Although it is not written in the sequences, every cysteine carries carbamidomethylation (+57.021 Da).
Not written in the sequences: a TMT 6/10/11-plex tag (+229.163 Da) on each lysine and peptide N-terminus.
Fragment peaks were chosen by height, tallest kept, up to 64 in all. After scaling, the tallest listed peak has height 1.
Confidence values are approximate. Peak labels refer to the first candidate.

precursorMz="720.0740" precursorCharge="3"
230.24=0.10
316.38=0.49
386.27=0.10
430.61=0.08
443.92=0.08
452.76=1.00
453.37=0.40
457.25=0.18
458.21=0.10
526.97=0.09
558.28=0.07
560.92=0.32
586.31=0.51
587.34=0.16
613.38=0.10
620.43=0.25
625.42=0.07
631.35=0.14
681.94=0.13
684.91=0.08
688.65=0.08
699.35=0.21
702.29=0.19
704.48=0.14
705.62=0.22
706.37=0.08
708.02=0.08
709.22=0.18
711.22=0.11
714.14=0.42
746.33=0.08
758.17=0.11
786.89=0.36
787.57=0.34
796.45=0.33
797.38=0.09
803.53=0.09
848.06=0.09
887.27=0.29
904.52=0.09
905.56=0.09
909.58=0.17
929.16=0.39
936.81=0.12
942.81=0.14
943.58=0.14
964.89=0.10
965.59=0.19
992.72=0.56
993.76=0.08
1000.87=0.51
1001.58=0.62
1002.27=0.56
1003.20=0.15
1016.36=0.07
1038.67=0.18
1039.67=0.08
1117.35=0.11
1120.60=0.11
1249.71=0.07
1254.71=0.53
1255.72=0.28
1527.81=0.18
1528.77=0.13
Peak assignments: 316.38 y3++ | 386.27 b2+ | 452.76 y6++ | 457.25 b3+ | 558.28 a4+ | 560.92 y8++ | 586.31 b4+ | 587.34 b4+ 13C | 613.38 y3-H2O+ | 625.42 y9++ | 631.35 y3+ | 681.94 y10++ | 714.14 prec-H2O+++ | 746.33 y4+ | 786.89 y12++ | 796.45 b6+ | 797.38 b6+ 13C | 803.53 y5+ | 887.27 y14++ | 904.52 y6+ | 909.58 b7+ | 936.81 y15++ | 942.81 b14++ | 992.72 b15++ | 1001.58 y7-H2O+ | 1038.67 b8+ | 1039.67 b8+ 13C | 1120.60 y8+ | 1249.71 y9+ | 1254.71 b10+ | 1255.72 b10+ 13C | 1527.81 b13+ | 1528.77 b13+ 13C
Proposed sequence: GVAEPLLETDTGDKVR (99%)
Monoisotopic mass: 2157.2047 Da
Precursor mass error: -2.1 ppm
Backbone bonds with an ion: 13 of 15
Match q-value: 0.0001
Protein: Alpha-mannosidase (Man2b1, F7FG85)
Species: Rattus norvegicus
Neutral mass: 2157.200 Da

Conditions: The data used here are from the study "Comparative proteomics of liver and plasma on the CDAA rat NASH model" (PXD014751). Derived from Rattus norvegicus. Sample details: strain: Han Wistar (RjHan:WI); time: 12 weeks on diet; diet: CDAA and CSAA animals mixed in one TMT plex. Proteolytic enzyme: trypsin. Instrument: Orbitrap Fusion Lumos, CID. Fragments were measured at unit resolution, so match them within 0.5 m/z.